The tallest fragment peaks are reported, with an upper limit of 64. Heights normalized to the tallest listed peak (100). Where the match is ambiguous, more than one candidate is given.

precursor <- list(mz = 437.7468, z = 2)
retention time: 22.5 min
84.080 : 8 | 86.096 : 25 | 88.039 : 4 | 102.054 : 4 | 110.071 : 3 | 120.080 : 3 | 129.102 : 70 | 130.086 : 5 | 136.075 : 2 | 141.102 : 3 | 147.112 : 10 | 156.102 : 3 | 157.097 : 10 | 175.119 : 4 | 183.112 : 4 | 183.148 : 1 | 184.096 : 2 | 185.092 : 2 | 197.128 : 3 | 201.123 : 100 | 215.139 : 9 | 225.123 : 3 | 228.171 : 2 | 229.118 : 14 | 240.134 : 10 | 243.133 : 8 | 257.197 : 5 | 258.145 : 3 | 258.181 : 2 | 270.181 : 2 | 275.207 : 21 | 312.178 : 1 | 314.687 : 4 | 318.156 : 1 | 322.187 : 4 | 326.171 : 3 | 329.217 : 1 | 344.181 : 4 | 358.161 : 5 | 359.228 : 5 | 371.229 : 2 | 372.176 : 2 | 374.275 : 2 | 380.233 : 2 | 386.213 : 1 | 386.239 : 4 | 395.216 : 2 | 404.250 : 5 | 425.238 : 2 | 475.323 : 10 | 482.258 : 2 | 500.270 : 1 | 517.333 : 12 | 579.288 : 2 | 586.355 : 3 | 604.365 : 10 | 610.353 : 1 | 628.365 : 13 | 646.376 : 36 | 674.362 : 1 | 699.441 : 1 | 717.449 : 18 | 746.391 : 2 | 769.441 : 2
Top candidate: DIELEKK
Certainty: 0.99
Alternative assignments: n/a
Monoisotopic mass: 873.4807 Da
Matched intensity: 76%
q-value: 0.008
Measured neutral mass: 873.479 Da
Fragment annotation:
mz,ion
84.080,imm K-NH3
86.096,imm L/I
88.039,a1
102.054,imm E
129.102,y1-H2O
130.086,y1-NH3
147.112,y1
201.123,a2
215.139,int IE-CO
225.123,int IE-H2O
229.118,b2
240.134,int EK-H2O
243.133,int IE
257.197,y2-H2O
258.145,int EK
258.181,y2-NH3
275.207,y2
314.687,y5-H2O++
358.161,b3
371.229,y6-H2O++
372.176,int ELE
380.233,y6++
386.239,y3-H2O
404.250,y3
517.333,y4
628.365,y5-H2O
646.376,y5
Likely also present: GVLETVKK, charge 2, m/z 437.27; its peaks: b2 157.097, b3 270.181, y3 374.275, y4 475.323, b5 500.270, y5 604.365, y6 717.449

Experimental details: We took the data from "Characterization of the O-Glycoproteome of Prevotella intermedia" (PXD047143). Sampled organism(s): Prevotella intermedia ATCC 25611 = DSM 20706. Sample conditions: strain: ATCC 25611. Proteins were digested with trypsin. Measured on Orbitrap Fusion Lumos.